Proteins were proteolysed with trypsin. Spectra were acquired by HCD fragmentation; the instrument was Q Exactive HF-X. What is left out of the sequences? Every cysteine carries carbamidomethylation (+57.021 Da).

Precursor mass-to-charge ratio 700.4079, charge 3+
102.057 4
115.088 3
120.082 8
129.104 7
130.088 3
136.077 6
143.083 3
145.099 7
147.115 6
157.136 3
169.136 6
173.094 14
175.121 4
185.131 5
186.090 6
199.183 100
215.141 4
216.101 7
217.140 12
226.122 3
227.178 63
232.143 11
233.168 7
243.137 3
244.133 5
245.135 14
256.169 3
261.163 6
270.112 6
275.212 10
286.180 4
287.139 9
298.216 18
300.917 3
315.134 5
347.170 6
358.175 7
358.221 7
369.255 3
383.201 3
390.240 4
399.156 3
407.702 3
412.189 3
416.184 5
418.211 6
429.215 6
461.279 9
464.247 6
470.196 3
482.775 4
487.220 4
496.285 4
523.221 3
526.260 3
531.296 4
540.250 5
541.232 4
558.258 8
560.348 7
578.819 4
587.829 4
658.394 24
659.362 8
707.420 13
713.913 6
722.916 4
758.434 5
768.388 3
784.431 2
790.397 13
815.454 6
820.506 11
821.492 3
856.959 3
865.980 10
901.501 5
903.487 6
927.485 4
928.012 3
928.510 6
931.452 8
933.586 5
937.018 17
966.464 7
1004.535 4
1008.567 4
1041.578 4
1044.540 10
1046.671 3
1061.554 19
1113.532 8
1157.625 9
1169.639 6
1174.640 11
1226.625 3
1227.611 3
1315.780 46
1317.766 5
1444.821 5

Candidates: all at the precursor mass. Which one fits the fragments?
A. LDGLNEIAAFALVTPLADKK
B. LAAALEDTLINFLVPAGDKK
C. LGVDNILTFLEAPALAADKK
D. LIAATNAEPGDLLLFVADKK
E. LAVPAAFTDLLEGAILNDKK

LIAATNAEPGDLLLFVADKK, listed as D.

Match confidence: 99%
Matched peaks: [(199.183, "a(2)+"), (227.178, "b(2)+"), (1315.780, "y(12)+"), (658.394, "y(12)++"), (298.216, "b(3)+"), (937.018, "y(18)++"), (173.094, "AT internal"), (707.420, "y(6)+"), (820.506, "y(7)+"), (275.212, "y(2)+"), (865.980, "y(16)++"), (287.139, "ATN internal"), (461.279, "y(4)+"), (120.082, "immonium F"), (216.101, "TN internal"), (560.348, "y(5)+"), (358.175, "AATN internal"), (233.168, "LF-CO internal"), (129.104, "y(1)-H2O+"), (145.099, "AT-CO internal"), (928.510, "y(18)-NH3++"), (270.112, "PGD internal"), (713.913, "y(13)-H2O++"), (261.163, "LF internal"), (815.454, "y(15)++"), (186.090, "NA internal"), (147.115, "y(1)+"), (1444.821, "y(13)+"), (315.134, "NAE internal"), (901.501, "y(17)++"), (933.586, "y(8)+"), (758.434, "y(14)++"), (416.184, "TNAE internal"), (185.131, "IA internal"), (244.133, "DK internal"), (722.916, "y(13)++"), (390.240, "y(3)+"), (496.285, "PGDLL internal"), (102.057, "immonium E"), (383.201, "PGDL internal"), (115.088, "AA-CO internal"), (256.169, "IAA internal"), (412.189, "NAEP internal"), (1046.671, "y(9)+"), (157.136, "IA-CO internal"), (143.083, "AA internal"), (369.255, "b(4)+"), (928.012, "y(18)-H2O++"), (399.156, "EPGD internal"), (130.088, "y(1)-NH3+"), (784.431, "b(8)+")]
Probably co-isolated: IMILYELYESK/2 at m/z 701.38, with b(2)+ 245.135, b(3)+ 358.221, y(4)+ 526.260, y(6)+ 768.388, y(7)+ 931.452, y(8)+ 1044.540, y(9)+ 1157.625